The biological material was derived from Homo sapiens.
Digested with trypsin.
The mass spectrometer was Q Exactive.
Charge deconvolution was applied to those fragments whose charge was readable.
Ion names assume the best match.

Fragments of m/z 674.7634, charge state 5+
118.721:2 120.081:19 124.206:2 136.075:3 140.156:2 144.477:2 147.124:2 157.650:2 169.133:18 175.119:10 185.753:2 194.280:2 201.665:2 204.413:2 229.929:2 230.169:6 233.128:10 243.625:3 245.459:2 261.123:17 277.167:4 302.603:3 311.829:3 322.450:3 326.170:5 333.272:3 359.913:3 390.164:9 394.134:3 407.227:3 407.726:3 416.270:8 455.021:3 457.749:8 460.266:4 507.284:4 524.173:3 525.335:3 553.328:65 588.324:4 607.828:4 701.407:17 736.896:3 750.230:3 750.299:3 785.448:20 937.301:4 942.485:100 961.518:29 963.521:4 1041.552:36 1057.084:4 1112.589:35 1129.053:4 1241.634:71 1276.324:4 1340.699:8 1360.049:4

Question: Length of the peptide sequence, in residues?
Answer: It contains 27 residues.

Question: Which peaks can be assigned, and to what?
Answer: 942.485 b6, 1241.634 b9, 553.328 b3, 1041.552 b7, 1112.589 b8, 961.518 y7, 120.081 immonium F, 701.407 y5, 261.123 PY internal, 233.128 PY-CO internal, 175.119 y1, 390.164 PYE internal, 1340.699 b10, 416.270 b2, 230.169 cleaved tag, 326.170 PVE internal, 588.324 y4, 277.167 b3^2, 460.266 y3, 525.335 a3, 407.726 b5^2 M+1, 407.227 b5^2, 136.075 immonium Y

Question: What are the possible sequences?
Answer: [+229.1629]-SVHPYEVAEVIALPVEQGNFPYLQWVR
Reliability: 99%
Alternatives: -

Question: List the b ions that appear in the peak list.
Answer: b2, b3, b5, b6, b7, b8, b9 and b10.

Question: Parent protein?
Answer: Protein CutA (CUTA, O60888), residues 139 to 165.

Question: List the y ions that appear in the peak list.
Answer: y1, y3, y4, y5 and y7.

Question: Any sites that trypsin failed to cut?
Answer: None.